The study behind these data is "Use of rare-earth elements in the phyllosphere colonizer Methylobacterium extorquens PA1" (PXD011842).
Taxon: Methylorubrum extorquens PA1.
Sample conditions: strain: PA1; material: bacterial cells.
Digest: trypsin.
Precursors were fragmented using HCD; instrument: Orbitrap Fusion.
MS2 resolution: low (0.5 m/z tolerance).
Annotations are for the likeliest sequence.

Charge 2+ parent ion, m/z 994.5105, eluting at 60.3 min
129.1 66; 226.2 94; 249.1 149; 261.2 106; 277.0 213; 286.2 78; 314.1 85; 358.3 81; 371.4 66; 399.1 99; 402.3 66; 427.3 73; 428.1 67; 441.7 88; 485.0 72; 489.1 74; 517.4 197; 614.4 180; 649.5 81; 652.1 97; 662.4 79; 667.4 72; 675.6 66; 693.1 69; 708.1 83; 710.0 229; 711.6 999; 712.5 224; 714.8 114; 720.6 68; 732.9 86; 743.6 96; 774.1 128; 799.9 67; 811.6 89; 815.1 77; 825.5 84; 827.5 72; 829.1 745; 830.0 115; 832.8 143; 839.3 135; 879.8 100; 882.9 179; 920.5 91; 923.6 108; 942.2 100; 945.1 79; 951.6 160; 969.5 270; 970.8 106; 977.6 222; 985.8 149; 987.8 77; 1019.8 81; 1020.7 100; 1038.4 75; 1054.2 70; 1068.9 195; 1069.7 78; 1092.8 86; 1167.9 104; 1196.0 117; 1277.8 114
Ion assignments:
517.4 → y5
614.4 → y6
711.6 → y7
825.5 → y8
969.5 → y10
1068.9 → y11
1167.9 → y12
920.5 → b8
1019.8 → b9
1277.8 → b12
402.3 → y4-H2O
951.6 → y10-H2O
675.6 → b6-H2O
985.8 → precursor-H2O++
712.5 → y7 isotope
1069.7 → y11 isotope
Best hit: YLLSN[+0.9840]TQVVGSNPPPGSTR
How sure: 85%
Competing matches: YLLSNTQ[+0.9840]VVGSNPPPGSTR, probability 5%
Molecular formula: C86H138N24O30; Calculated mass: 1987.0011 Da; Order not shown by the fragments: Y1-Q7, G10-S11, P15-R19